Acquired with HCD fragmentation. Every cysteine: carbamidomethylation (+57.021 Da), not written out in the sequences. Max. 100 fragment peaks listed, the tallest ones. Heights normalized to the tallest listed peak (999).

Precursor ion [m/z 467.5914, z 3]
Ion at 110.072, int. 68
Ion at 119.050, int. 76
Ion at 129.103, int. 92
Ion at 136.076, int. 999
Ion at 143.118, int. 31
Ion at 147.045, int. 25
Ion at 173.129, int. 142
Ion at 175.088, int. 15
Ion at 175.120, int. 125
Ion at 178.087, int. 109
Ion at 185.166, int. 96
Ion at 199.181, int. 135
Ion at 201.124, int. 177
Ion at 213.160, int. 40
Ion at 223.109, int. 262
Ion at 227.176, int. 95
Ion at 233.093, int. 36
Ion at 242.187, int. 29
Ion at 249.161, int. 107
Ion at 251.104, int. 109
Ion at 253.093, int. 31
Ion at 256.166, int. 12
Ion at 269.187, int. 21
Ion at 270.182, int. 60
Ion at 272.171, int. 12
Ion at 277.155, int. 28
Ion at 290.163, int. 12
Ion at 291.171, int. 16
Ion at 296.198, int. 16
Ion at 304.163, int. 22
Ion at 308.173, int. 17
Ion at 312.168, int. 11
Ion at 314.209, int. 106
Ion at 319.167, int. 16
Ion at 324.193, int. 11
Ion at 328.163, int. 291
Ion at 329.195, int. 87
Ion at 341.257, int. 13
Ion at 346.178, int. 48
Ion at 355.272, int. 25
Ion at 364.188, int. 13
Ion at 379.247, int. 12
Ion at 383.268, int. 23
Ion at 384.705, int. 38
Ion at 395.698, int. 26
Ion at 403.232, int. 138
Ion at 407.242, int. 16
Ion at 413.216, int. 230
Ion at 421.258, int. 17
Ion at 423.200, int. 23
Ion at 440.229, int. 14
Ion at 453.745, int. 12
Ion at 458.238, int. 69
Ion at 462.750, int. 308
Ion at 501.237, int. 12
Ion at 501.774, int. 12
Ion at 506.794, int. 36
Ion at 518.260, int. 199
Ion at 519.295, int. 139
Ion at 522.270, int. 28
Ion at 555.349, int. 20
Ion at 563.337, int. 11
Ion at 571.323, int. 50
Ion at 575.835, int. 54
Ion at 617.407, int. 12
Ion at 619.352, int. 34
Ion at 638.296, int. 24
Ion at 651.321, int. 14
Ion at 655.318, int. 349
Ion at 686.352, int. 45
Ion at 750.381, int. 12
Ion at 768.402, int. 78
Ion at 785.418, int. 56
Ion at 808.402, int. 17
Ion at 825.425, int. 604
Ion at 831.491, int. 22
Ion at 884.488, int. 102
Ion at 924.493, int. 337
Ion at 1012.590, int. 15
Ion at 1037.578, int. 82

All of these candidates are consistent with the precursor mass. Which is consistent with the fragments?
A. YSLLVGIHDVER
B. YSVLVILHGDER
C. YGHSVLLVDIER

Answer: A

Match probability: 99%
What each peak is: 175.12 -> y1; 304.16 -> y2; 403.23 -> y3; 518.26 -> y4; 655.32 -> y5; 328.16 -> y5^2; 768.40 -> y6; 384.71 -> y6^2; 825.43 -> y7; 413.22 -> y7^2; 924.49 -> y8; 462.75 -> y8^2; 1037.58 -> y9; 519.30 -> y9^2; 575.84 -> y10^2; 619.35 -> y11^2; 251.10 -> b2; 364.19 -> b3; 501.24 -> y4-NH3; 638.30 -> y5-NH3; 808.40 -> y7-NH3; 453.75 -> y8-H2O^2; 233.09 -> b2-H2O; 346.18 -> b3-H2O; 223.11 -> a2; 173.13 -> internal-SL-CO; 185.17 -> internal-LV-CO; 199.18 -> internal-LL-CO; 201.12 -> internal-SL; 213.16 -> internal-LV; 227.18 -> internal-LL; 253.09 -> internal-HD; 270.18 -> internal-LVG; 296.20 -> internal-SLL-H2O; 308.17 -> internal-GIH; 314.21 -> internal-SLL; 383.27 -> internal-LLVG; 407.24 -> internal-VGIH; 423.20 -> internal-GIHD; 110.07 -> imm H; 136.08 -> imm Y